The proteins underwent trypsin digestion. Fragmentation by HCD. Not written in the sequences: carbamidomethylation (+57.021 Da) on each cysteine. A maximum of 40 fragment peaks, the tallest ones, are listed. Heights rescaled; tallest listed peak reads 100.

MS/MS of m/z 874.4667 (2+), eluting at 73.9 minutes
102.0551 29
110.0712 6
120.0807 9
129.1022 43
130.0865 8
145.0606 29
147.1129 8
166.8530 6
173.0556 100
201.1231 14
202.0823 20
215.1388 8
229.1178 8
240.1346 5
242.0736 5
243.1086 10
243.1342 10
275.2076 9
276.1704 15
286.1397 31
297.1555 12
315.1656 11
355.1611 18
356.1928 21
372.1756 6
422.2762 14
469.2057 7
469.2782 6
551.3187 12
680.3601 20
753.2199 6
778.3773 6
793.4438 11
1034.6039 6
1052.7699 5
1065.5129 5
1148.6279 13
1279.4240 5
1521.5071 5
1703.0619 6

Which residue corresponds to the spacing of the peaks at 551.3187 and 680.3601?
The spacing of 129.0414 matches glutamate (E), whose residue mass is 129.0426.

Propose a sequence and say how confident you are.
[Carbamyl]-EISNLNQLIEEFKK
Est. probability: 99%

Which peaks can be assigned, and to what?
- 147.1129: y1
- 275.2076: y2
- 422.2762: y3
- 551.3187: y4
- 680.3601: y5
- 793.4438: y6
- 1148.6279: y9
- 173.0556: b1
- 286.1397: b2
- 129.1022: y1-H2O
- 130.0865: y1-NH3
- 355.1611: b3-H2O
- 469.2057: b4-H2O
- 145.0606: a1
- 201.1231: int(IS)
- 202.0823: int(SN)
- 215.1388: int(IE-CO)
- 243.1086: int(NQ)
- 243.1342: int(IE)
- 276.1704: int(FK)
- 297.1555: int(ISN-H2O)
- 315.1656: int(ISN)
- 356.1928: int(LNQ)
- 372.1756: int(IEE)
- 469.2782: int(LNQL)
- 102.0551: E immonium
- 120.0807: F immonium

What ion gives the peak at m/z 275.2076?
m/z 275.2076 corresponds to y2, i.e. the last 2 residues (KK), charge 1+.

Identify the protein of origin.
Golgin subfamily B member 1 (GOLGB1, Q14789), residues 717 to 730.

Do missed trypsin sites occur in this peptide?
1 found, after K13.

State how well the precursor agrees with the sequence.
The error is +2.1 ppm, given a calculated m/z of 874.4649.